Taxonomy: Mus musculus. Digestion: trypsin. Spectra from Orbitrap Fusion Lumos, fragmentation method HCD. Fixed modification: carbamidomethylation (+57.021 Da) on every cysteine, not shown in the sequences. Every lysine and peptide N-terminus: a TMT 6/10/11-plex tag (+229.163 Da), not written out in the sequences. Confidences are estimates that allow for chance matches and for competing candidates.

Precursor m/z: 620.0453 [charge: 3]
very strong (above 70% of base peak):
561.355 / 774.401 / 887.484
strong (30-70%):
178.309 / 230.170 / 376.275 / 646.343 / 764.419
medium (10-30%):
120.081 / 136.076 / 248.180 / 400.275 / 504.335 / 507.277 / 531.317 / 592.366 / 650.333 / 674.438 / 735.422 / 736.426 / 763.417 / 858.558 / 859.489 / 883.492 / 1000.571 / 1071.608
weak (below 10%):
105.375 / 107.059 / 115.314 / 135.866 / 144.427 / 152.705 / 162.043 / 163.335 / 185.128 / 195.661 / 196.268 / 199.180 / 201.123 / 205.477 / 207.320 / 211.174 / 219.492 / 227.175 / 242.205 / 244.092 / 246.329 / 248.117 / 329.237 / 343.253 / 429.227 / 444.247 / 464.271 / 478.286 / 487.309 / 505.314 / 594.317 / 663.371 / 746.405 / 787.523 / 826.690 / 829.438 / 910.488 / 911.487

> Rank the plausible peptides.
GIMDQLIALLGQK
Conf.: 99%
Alternatives: n/a

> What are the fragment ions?
376.275 = y1 +K; 504.335 = y2 +Q; 561.355 = y3 +G; 674.438 = y4 +L; 787.523 = y5 +L; 858.558 = y6 +A; 400.275 = b2 +GI; 531.317 = b3 +M; 646.343 = b4 +D; 774.401 = b5 +Q; 887.484 = b6 +L; 1000.571 = b7 +I; 1071.608 = b8 +A; 487.309 = y2-NH3; 746.405 = a5; 859.489 = a6; 185.128 = internal-IA; 199.180 = internal-LI-CO; 227.175 = internal-LI; 244.092 = internal-DQ; 230.170 = cleaved tag

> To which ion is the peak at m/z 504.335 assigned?
m/z 504.335 is labelled y2, which refers to the last 2 residues (QK), charge 1+.

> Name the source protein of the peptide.
Galactokinase (Galk1, Q9R0N0), residues 183 to 195.

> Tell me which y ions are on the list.
y1, y2, y3, y4, y5 and y6.

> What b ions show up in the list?
b2, b3, b4, b5, b6, b7 and b8.